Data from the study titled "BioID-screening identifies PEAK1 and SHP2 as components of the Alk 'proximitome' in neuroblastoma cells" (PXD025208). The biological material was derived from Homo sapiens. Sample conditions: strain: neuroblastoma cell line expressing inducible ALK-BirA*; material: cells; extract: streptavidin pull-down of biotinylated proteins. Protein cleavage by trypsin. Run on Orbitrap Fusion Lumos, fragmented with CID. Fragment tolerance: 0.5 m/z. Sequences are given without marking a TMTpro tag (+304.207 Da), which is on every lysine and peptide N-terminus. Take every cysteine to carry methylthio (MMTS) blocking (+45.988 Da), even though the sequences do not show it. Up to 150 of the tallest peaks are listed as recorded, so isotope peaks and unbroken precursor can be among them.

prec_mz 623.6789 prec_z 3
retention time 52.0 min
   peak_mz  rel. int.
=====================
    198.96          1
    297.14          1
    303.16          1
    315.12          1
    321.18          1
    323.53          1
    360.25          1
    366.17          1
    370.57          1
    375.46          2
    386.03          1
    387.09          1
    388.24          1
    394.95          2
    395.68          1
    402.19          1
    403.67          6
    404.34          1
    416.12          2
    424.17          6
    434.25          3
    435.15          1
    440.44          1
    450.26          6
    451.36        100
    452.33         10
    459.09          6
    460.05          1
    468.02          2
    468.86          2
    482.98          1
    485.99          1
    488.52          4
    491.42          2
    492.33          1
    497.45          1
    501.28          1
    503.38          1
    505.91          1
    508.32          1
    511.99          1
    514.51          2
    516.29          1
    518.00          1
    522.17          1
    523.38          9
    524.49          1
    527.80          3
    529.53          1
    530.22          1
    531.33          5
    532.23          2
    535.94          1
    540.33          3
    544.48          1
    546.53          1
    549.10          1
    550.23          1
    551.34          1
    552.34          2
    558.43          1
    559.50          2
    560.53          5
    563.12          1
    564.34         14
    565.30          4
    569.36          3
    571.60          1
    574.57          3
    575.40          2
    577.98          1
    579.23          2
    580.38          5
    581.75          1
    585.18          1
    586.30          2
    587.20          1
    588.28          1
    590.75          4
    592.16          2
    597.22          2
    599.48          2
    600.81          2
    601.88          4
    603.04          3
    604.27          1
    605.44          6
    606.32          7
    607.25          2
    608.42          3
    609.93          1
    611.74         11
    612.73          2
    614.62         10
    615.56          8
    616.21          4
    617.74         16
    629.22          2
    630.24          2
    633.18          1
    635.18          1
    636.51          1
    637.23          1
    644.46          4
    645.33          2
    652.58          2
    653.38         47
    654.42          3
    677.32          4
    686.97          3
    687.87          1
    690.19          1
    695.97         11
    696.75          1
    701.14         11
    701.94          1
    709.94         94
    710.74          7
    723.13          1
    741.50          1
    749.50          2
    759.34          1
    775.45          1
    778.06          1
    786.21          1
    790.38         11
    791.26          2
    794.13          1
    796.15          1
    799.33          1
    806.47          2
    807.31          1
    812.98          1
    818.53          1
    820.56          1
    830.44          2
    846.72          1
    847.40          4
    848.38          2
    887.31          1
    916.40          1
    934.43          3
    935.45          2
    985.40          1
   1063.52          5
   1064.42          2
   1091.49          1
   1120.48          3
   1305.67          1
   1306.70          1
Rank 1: EGEGLGSEGQGIK (prob. 99%)
Modifications: only the fixed ones; Monoisotopic mass: 1868.0137 Da; Mass error: +0.7 ppm; Bonds covered: 8 of 12; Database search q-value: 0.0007; From protein: SURP and G-patch domain-containing protein 1 (SUGP1, Q8IWZ8); Measured neutral mass: 1868.015 Da; Order not shown by the fragments: E1-G4, Q10-G11
Identified fragments: 451.36 -> y1, 709.94 -> b12++, 653.38 -> b11++, 617.74 -> precursor-H2O+++, 564.34 -> y2, 790.38 -> b5, 701.14 -> b12-H2O++, 452.33 -> y1 M+1, 523.38 -> b8-H2O++, 424.17 -> b6++, 1063.52 -> b8, 677.32 -> b4, 644.46 -> b11-H2O++, 565.30 -> y2 M+1, 847.40 -> b6, 540.33 -> y8++, 1120.48 -> b9, 934.43 -> b7, 1064.42 -> b8 M+1, 848.38 -> b6 M+1, 791.26 -> b5 M+1